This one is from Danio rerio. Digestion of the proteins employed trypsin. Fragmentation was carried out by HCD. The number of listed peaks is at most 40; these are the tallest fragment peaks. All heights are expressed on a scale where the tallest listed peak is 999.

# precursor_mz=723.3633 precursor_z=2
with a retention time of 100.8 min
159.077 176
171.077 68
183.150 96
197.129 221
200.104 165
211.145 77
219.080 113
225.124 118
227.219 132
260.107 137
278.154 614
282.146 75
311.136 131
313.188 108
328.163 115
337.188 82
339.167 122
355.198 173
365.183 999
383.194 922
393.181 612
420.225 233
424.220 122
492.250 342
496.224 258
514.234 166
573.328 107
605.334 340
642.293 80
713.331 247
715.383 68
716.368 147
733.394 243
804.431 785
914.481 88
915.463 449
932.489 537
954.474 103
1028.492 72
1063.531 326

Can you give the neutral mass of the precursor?
That works out to 1444.712 Da: (m/z − 1.00728) × 2.

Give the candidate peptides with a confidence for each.
* (-17.03)-QIGTMQAQLVDMK	very high, 99%

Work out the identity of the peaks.
b4-18 at 365.183, b4 at 383.194, y7 at 804.431, y2 at 278.154, y3 at 393.181, y8 at 932.489, y8-17 at 915.463, y4 at 492.250, y5 at 605.334, y9 at 1063.531, b5-18 at 496.224, b7 at 713.331, y6 at 733.394, a2 at 197.129, int GT at 159.077, a4 at 355.198, b5 at 514.234, int QA at 200.104, y6-17 at 716.368, int MQ at 260.107, b2 at 225.124, int QAQ at 328.163, int AQL at 313.188, b9 at 954.474, y8-18 at 914.481, b6 at 642.293, b3 at 282.146, y6-18 at 715.383

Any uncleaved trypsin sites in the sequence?
Zero missed sites.

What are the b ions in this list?
b2, b3, b4, b5, b6, b7 and b9.

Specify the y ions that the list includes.
y2, y3, y4, y5, y6, y7, y8 and y9.

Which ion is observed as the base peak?
m/z 365.183 = b4-18; the first 4 residues (QIGT), charge 1+ after loss of water.